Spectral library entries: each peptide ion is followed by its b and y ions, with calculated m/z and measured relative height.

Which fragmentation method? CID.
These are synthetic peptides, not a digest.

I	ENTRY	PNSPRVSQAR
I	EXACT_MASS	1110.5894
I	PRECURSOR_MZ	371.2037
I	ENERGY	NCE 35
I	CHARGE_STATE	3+
175.119(2) = y1+
212.103(14) = b2+
231.127(1) = y4++
246.156(1) = y2+
276.648(1) = b5++
280.661(1) = y5++
299.135(4) = b3+
326.182(1) = b6++
358.712(2) = y6++
374.215(1) = y3+
396.188(1) = b4+
407.238(22) = y7++
433.728(1) = b8++
450.754(100) = y8++
461.247(3) = y4+
469.246(1) = b9++
507.776(79) = y9++
552.289(1) = b5+
560.315(1) = y5+
651.357(1) = b6+
738.389(1) = b7+
813.469(1) = y7+
$$$$

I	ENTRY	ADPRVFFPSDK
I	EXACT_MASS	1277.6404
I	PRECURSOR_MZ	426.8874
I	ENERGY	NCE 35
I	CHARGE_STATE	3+
147.113(1) = y1+
175.090(1) = y3++
187.071(19) = b2+
220.616(1) = b4++
223.616(5) = y4++
262.140(1) = y2+
270.150(1) = b5++
297.150(2) = y5++
343.685(6) = b6++
349.172(1) = y3+
370.684(1) = y6++
417.219(15) = b7++
440.225(1) = b4+
446.225(15) = y4+
465.745(1) = b8++
498.269(1) = y8++
509.261(1) = b9++
539.294(1) = b5+
546.795(100) = y9++
566.775(1) = b10++
593.293(4) = y5+
604.309(2) = y10++
686.362(2) = b6+
740.361(1) = y6+
833.430(2) = b7+
839.430(1) = y7+
930.483(1) = b8+
1017.515(1) = b9+
$$$$

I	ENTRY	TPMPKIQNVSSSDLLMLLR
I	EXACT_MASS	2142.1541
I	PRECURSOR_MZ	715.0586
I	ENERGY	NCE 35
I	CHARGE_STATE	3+
199.108(1) = b2+
201.147(1) = y3++
266.667(1) = y4++
278.152(1) = b5++
288.203(22) = y2+
323.209(1) = y5++
330.148(9) = b3+
398.723(4) = b7++
401.287(31) = y3+
427.201(6) = b4+
437.265(1) = y7++
455.744(10) = b8++
505.279(67) = b9++
524.297(2) = y9++
532.328(94) = y4+
548.795(34) = b10++
555.296(6) = b5+
567.813(8) = y10++
592.311(8) = b11++
617.347(6) = y11++
635.827(12) = b12++
645.412(73) = y5+
668.380(7) = b6+
674.369(3) = y12++
693.340(61) = b13++
738.398(2) = y13++
749.882(49) = b14++
758.496(34) = y6+
796.439(13) = b7+
806.424(53) = b15++
871.944(32) = b16++
873.523(46) = y7+
907.514(65) = y16++
910.482(20) = b8+
928.486(36) = b17++
960.555(36) = y8+
973.034(34) = y17++
985.029(26) = b18++
1009.550(21) = b9+
1021.560(3) = y18++
1047.587(51) = y9+
1096.582(5) = b10+
1134.619(100) = y10+
1183.614(1) = b11+
1233.687(3) = y11+
1270.646(1) = b12+
1347.730(1) = y12+
1385.673(1) = b13+
1475.789(1) = y13+
1498.757(1) = b14+
1588.873(1) = y14+
$$$$

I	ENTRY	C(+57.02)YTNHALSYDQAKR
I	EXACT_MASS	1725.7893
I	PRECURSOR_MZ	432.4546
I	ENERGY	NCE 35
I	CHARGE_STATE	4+
152.111(1) = y2++
168.108(1) = y4+++
175.119(5) = y1+
206.450(1) = y5+++
251.658(8) = y4++
260.805(1) = y6+++
303.214(3) = y2+
309.172(3) = y5++
324.101(12) = b2+
327.510(2) = y8+++
338.629(20) = b5++
351.189(5) = y9+++
374.148(26) = b6++
374.251(26) = y3+
390.704(13) = y6++
396.876(14) = y10+++
434.220(5) = y7++
434.890(2) = y11+++
468.572(97) = y12+++
474.206(2) = b8++
490.762(100) = y8++
502.310(5) = y4+
518.233(3) = b13+++
522.927(24) = y13+++
526.280(48) = y9++
539.192(3) = b4+
555.737(3) = b9++
594.810(7) = y10++
613.251(7) = b10++
617.337(7) = y5+
651.831(1) = y11++
676.251(2) = b5+
677.280(1) = b11++
702.355(1) = y12++
747.288(1) = b6+
780.400(2) = y6+
860.372(1) = b7+
867.432(2) = y7+
947.404(1) = b8+
980.516(1) = y8+
1051.553(1) = y9+
1110.467(1) = b9+
$$$$

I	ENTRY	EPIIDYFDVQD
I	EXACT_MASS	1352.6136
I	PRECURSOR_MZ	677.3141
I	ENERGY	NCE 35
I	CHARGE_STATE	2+
227.103(4) = b2+
262.103(26) = y2+
340.187(4) = b3+
361.172(8) = y3+
453.271(9) = b4+
476.199(17) = y4+
568.298(12) = b5+
623.267(45) = y5+
731.361(25) = b6+
786.330(8) = y6+
878.429(29) = b7+
901.357(9) = y7+
993.456(94) = b8+
1014.441(5) = y8+
1092.525(100) = b9+
1127.526(5) = y9+
1220.583(8) = b10+
1224.578(1) = y10+
$$$$

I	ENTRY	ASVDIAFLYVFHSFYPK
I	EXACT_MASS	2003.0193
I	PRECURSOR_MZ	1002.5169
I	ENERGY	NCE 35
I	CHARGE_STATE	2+
373.172(5) = b4+
407.229(12) = y3+
486.256(5) = b5+
554.297(6) = y4+
557.293(4) = b6+
594.298(2) = y9++
641.329(31) = y5+
682.356(4) = b12++
704.361(6) = b7+
724.374(6) = y11++
725.872(2) = b13++
759.893(15) = y12++
778.388(33) = y6+
799.406(13) = b14++
816.435(23) = y13++
817.445(10) = b8+
873.948(16) = y14++
923.482(9) = y15++
925.457(56) = y7+
929.464(4) = b16++
980.509(13) = b9+
1024.525(48) = y8+
1079.577(7) = b10+
1187.588(100) = y9+
1226.646(5) = b11+
1300.672(54) = y10+
1363.704(23) = b12+
1447.741(52) = y11+
1450.737(11) = b13+
1518.778(42) = y12+
1597.805(8) = b14+
1631.862(2) = y13+
1746.889(1) = y14+
1760.868(43) = b15+
$$$$

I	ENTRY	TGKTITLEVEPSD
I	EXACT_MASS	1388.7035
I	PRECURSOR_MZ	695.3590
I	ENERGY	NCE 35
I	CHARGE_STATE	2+
221.077(6) = y2+
287.171(1) = b3+
318.130(62) = y3+
358.221(1) = b7++
388.219(1) = b4+
422.742(1) = b8++
447.172(12) = y4+
472.277(1) = b9++
501.303(13) = b5+
536.798(2) = b10++
546.241(4) = y5+
585.324(5) = b11++
602.351(10) = b6+
616.324(2) = y11++
628.840(7) = b12++
644.835(1) = y12++
675.283(23) = y6+
715.435(32) = b7+
788.367(7) = y7+
844.477(16) = b8+
889.415(11) = y8+
943.546(43) = b9+
1002.499(1) = y9+
1072.589(100) = b10+
1103.547(1) = y10+
1169.641(1) = b11+
1231.642(1) = y11+
1256.673(1) = b12+
1288.663(1) = y12+
$$$$

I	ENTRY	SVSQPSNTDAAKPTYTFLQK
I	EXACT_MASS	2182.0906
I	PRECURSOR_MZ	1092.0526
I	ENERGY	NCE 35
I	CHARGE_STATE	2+
388.255(3) = y3+
402.198(1) = b4+
499.251(1) = b5+
535.324(4) = y4+
586.283(3) = b6+
593.789(1) = b12++
634.356(1) = y11++
636.372(6) = y5+
642.315(1) = b13++
700.326(2) = b7+
742.393(1) = y13++
774.370(1) = b15++
799.415(5) = y14++
799.435(5) = y6+
801.374(2) = b8+
842.931(1) = y15++
891.457(100) = y16++
898.429(3) = b17++
900.483(3) = y7+
916.401(7) = b9+
954.971(2) = b18++
955.486(3) = y17++
987.438(3) = b10+
997.535(68) = y8+
999.002(46) = y18++
1019.000(3) = b19++
1048.537(5) = y19++
1058.475(8) = b11+
1125.630(18) = y9+
1186.570(7) = b12+
1196.667(9) = y10+
1267.704(24) = y11+
1283.623(1) = b13+
1382.731(11) = y12+
1384.670(1) = b14+
1483.779(7) = y13+
1547.734(2) = b15+
1597.822(3) = y14+
1648.781(2) = b16+
1684.854(2) = y15+
1781.907(19) = y16+
1795.850(3) = b17+
1908.934(6) = b18+
1909.965(4) = y17+
$$$$

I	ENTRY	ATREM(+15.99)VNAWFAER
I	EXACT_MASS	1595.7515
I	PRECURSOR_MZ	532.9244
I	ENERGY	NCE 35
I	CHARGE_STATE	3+
165.100(1) = b3++
173.092(1) = b2+
175.119(6) = y1+
188.103(1) = y3++
261.637(9) = y4++
303.139(4) = b5++
304.162(7) = y2+
329.193(7) = b3+
352.673(6) = b6++
354.677(24) = y5++
375.199(38) = y3+
390.195(8) = y6++
409.695(18) = b7++
445.213(50) = b8++
447.217(18) = y7++
458.236(10) = b4+
496.751(9) = y8++
522.267(100) = y4+
538.253(5) = b9++
570.269(3) = y9++
605.271(11) = b5+
611.787(24) = b10++
634.790(7) = y10++
647.306(7) = b11++
704.340(17) = b6+
708.346(56) = y5+
711.827(3) = b12++
712.841(9) = y11++
763.364(3) = y12++
779.383(20) = y6+
818.383(6) = b7+
889.420(17) = b8+
893.426(9) = y7+
992.495(1) = y8+
1075.499(1) = b9+
1139.530(1) = y9+
$$$$

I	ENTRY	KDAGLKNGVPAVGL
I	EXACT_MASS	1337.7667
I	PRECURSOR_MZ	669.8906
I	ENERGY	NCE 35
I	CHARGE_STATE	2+
189.123(1) = y2+
244.129(13) = b2+
288.192(2) = y3+
315.166(1) = b3+
359.229(1) = y4+
364.208(1) = b7++
372.188(1) = b4+
442.253(1) = b9++
456.282(22) = y5+
484.300(1) = y10++
485.272(4) = b5+
490.780(1) = b10++
526.298(5) = b11++
548.330(43) = y12++
555.350(3) = y6+
575.833(31) = b12++
604.343(18) = b13++
605.843(14) = y13++
612.372(2) = y7+
613.367(12) = b6+
726.414(1) = y8+
727.410(1) = b7+
784.431(1) = b8+
854.509(3) = y9+
883.500(33) = b9+
967.594(1) = y10+
980.552(1) = b10+
1024.615(2) = y11+
1051.589(3) = b11+
1095.652(100) = y12+
1150.658(1) = b12+
1207.679(1) = b13+
1210.679(24) = y13+
$$$$

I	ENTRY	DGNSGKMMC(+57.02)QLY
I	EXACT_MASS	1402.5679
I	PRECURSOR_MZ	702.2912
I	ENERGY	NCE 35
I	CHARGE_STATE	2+
280.127(1) = b6++
287.099(1) = b3+
295.165(7) = y2+
374.131(4) = b4+
411.168(1) = b8++
423.224(5) = y3+
431.152(2) = b5+
487.219(5) = y7++
491.183(3) = b9++
555.212(37) = b10++
559.246(12) = y9++
559.247(12) = b6+
583.254(16) = y4+
611.754(100) = b11++
616.267(4) = y10++
644.778(15) = y11++
690.288(11) = b7+
714.295(3) = y5+
821.328(26) = b8+
845.335(9) = y6+
973.430(2) = y7+
981.359(11) = b9+
1030.452(5) = y8+
1109.417(23) = b10+
1117.484(4) = y9+
1222.501(5) = b11+
1231.527(1) = y10+
1288.548(1) = y11+
$$$$

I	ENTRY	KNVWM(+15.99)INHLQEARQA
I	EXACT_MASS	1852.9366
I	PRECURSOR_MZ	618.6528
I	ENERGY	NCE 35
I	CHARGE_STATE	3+
218.114(1) = y2+
223.130(1) = y4++
243.145(3) = b2+
338.168(1) = b5++
342.214(17) = b3+
351.680(1) = y6++
374.215(4) = y3+
408.222(3) = y7++
445.252(17) = y4+
451.731(2) = b7++
476.752(8) = y8++
520.261(26) = b8++
528.293(5) = b4+
533.773(8) = y9++
574.294(42) = y5+
590.315(14) = y10++
640.832(6) = b10++
663.833(8) = y11++
675.328(2) = b5+
702.353(41) = y6+
705.353(12) = b11++
740.872(4) = b12++
756.872(38) = y12++
788.412(4) = b6+
806.407(27) = y13++
815.437(21) = y7+
818.922(28) = b13++
863.428(100) = y14++
902.455(5) = b7+
952.496(5) = y8+
1039.514(4) = b8+
1066.539(9) = y9+
1152.598(1) = b9+
1179.623(1) = y10+
1280.657(1) = b10+
1326.658(1) = y11+
1480.737(1) = b12+
1512.738(1) = y12+
$$$$

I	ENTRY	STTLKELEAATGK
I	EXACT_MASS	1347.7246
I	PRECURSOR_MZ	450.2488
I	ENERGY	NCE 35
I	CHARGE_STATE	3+
147.113(1) = y1+
153.095(1) = y3++
189.087(12) = b2+
204.134(2) = y2+
224.132(3) = y5++
266.160(1) = b5++
288.653(1) = y6++
290.135(1) = b3+
305.182(9) = y3+
330.682(1) = b6++
345.195(2) = y7++
376.219(11) = y4+
387.224(12) = b7++
403.219(2) = b4+
409.716(2) = y8++
447.256(2) = y5+
473.764(7) = y9++
487.264(5) = b9++
522.782(3) = b10++
530.306(12) = y10++
573.306(2) = b11++
576.299(10) = y6+
580.830(100) = y11++
601.817(1) = b12++
631.354(3) = y12++
660.356(2) = b6+
689.383(2) = y7+
773.440(2) = b7+
818.425(1) = y8+
902.483(1) = b8+
946.520(1) = y9+
973.520(1) = b9+
1145.605(1) = b11+
$$$$